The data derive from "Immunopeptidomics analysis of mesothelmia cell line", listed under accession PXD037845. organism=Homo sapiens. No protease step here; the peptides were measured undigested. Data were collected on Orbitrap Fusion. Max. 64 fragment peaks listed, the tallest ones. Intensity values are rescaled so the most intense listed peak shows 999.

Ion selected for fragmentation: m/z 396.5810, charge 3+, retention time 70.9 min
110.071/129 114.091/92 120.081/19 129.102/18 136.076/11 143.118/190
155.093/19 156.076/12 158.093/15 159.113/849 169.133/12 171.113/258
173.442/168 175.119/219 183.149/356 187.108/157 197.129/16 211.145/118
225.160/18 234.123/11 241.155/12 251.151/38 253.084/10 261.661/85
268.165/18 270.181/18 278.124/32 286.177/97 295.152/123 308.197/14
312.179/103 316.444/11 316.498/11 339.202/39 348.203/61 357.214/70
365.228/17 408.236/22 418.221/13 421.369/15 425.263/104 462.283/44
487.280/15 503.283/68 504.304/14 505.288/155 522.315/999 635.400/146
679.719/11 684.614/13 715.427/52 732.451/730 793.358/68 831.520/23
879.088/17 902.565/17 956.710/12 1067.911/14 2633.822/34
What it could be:
1) SVVAVPLPLHR: firm
Modifications: none; Elemental formula: C55H94N16O13; Calculated monoisotopic mass: 1186.7186 Da; Mass error: +2.1 ppm; Explained intensity: 87%; From protein: Alpha-2-HS-glycoprotein (AHSG, P12763); Protein positions: 296-306; Taxon: Bos taurus
Explained peaks:
- 110.071: imm(H)
- 143.118: internal VA-CO
- 158.093: y(1)-NH3
- 159.113: a(2)
- 169.133: internal VP-CO
- 171.113: internal VA
- 175.119: y(1)
- 183.149: internal PL-CO
- 187.108: b(2)
- 197.129: internal VP
- 211.145: internal PL
- 251.151: internal LH
- 261.661: y(4)^2+
- 268.165: b(3)-H2O
- 270.181: internal VVA
- 286.177: b(3)
- 295.152: y(2)-NH3
- 308.197: internal PLP
- 312.179: y(2)
- 339.202: b(4)-H2O
- 348.203: internal PLH
- 357.214: b(4)
- 408.236: y(3)-NH3
- 425.263: y(3)
- 504.304: y(4)-H2O
- 505.288: y(4)-NH3
- 522.315: y(4)
- 635.400: y(5)
- 715.427: y(6)-NH3
- 732.451: y(6)
- 831.520: y(7)
- 902.565: y(8)